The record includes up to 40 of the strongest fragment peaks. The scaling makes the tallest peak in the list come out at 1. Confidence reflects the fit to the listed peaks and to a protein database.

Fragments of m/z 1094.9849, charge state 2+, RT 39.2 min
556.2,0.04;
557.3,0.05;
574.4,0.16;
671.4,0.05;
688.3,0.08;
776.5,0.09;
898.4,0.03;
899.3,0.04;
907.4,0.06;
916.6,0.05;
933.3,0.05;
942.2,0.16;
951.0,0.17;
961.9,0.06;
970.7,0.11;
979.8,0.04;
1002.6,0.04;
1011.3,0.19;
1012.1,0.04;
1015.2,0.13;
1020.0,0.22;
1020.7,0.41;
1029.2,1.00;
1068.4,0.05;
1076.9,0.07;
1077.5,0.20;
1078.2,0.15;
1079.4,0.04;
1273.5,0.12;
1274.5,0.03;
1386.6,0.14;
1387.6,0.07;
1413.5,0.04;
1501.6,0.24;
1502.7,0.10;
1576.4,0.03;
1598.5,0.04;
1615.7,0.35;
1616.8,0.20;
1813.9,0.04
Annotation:
* 556.2 = y6-H2O
* 557.3 = y6-NH3
* 574.4 = y6
* 671.4 = y7-NH3
* 688.3 = y7
* 776.5 = b7
* 898.4 = y9-H2O
* 899.3 = y9-NH3
* 907.4 = b16++
* 916.6 = y9
* 951.0 = b17++
* 1020.0 = b19-H2O++
* 1029.2 = b19++
* 1079.4 = y10
* 1273.5 = b11
* 1274.5 = b11 isotope
* 1386.6 = b12
* 1387.6 = b12 isotope
* 1413.5 = y13
* 1501.6 = b13
* 1502.7 = b13 isotope
* 1598.5 = b14-NH3
* 1615.7 = b14
* 1616.8 = b14 isotope
* 1813.9 = b16
Possible identities:
1) FGTGHIYSSC[Carbamidomethyl]YLDNPTSGVN: 0.99
Mods: carbamidomethylation on C10; Calculated monoisotopic mass: 2187.9531 Da; Intensity explained: 67%; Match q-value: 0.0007; Measured neutral mass: 2187.955 Da; Cleavage: one end was not made by the enzyme; Order not fixed by the main ion series: F1-Y7, S8-C10, P15-T16, G18-V19

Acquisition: The sample was taken from Verticillium longisporum. The study compares the secreted proteins (exoproteome) of the vascular plant pathogen Verticillium longisporum grown in different media, including non-plant media, pectin-rich simulated xylem medium and xylem sap extracted from Brassica napus. Pre-grown mycelium was shifted into each medium for four days, and supernatant proteins were analysed by gel-based label-free LC-MS/MS. Supernatant proteins precipitated with TCA/acetone, separated by 12% SDS-PAGE, lanes cut into ten slices, in-gel trypsin digestion; C18 PepMap nano-LC with LTQ Velos Pro MS/MS; Proteome Discoverer Sequest/Mascot search, spectral counting. Experimental condition: strain: Vl43; material: culture supernatant (exoproteome); medium: simulated xylem medium; time: 4 days in test medium after 4 days pre-culture. Cleaved with trypsin. Precursors were fragmented using CID; instrument: LTQ Orbitrap Velos. Low-resolution MS/MS; allow 0.5 m/z on fragment masses.